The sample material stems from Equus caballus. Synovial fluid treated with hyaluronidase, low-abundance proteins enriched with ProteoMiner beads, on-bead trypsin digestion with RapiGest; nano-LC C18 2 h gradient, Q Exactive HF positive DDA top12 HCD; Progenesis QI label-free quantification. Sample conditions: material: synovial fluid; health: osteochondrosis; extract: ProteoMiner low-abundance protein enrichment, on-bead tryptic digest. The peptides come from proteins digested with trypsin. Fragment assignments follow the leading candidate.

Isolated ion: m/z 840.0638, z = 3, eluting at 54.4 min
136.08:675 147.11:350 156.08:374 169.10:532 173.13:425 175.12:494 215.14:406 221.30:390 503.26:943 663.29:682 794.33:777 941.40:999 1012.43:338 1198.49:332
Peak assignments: y1 +R = 175.12, y5 = 503.26, y6 +C(cam) = 663.29, y7 +M = 794.33, y8 +F = 941.40, y9 +A = 1012.43, y11 +DA = 1198.49, a2 = 215.14
Ranking:
  ELGSPHGISLETVDAAFMC(cam)PGSSR: 0.90
Elemental formula: C106H168N30O37S2
Calculated mass: 2517.1628 Da
Precursor mass error: +2.7 ppm
Matched intensity: 64%
Bonds covered: 7 of 23
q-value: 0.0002
From protein: Hemopexin (HPX, F6X1I8)
Residues: 348-371
Species: Equus caballus
Order taken from the database: E1-V13, D14-A15, P20-S23